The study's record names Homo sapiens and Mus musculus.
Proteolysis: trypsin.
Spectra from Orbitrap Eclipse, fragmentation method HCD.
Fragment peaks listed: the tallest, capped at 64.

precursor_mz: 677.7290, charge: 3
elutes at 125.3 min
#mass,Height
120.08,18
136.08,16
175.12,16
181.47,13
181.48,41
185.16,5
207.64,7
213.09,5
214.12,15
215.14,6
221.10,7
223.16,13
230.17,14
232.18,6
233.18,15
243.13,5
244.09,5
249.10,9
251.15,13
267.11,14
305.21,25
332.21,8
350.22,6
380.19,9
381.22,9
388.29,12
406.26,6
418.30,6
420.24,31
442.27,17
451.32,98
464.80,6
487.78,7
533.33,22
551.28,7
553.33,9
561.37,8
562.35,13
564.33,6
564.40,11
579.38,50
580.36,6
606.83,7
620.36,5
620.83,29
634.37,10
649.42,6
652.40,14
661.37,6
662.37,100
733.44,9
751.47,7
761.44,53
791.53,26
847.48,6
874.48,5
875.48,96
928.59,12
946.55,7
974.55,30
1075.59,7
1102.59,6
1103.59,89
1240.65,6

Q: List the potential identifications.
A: (tmtpro)-DLQ(deam)VNVEHLVQK(tmtpro)
Chance of being right: 99%
Lower-ranked matches: none in contention

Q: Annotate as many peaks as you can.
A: VN internal (214.12); LQ(deam)-CO internal (215.14); HL-CO internal (223.16); LQ(deam) internal (243.13); EH-H2O internal (249.10); HL internal (251.15); EH internal (267.11); cleaved tag (305.21); HLV internal (350.22); EHL internal (380.19); b1 (420.24); y1 (451.32); y5²⁺ (464.80); b2 (533.33); y2-H2O (561.37); y2-NH3 (562.35); y2 (579.38); b8²⁺ (620.83); a3 (634.37); b3 (662.37); a4 (733.44); b4 (761.44); y4 (791.53); a5 (847.48); b5 (875.48); y5 (928.59); a6 (946.55); b6 (974.55); a7 (1075.59); b7 (1103.59); b8 (1240.65)

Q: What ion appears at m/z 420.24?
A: The ion observed at m/z 420.24 is b1. It represents the first residue (D), charge 1+.

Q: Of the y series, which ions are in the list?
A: y1, y2, y4 and y5.

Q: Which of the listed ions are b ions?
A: b1, b2, b3, b4, b5, b6, b7 and b8.

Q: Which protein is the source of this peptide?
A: ATP-dependent 6-phosphofructokinase, muscle type (Pfkm, P47857, Mus musculus), residues 604 to 615.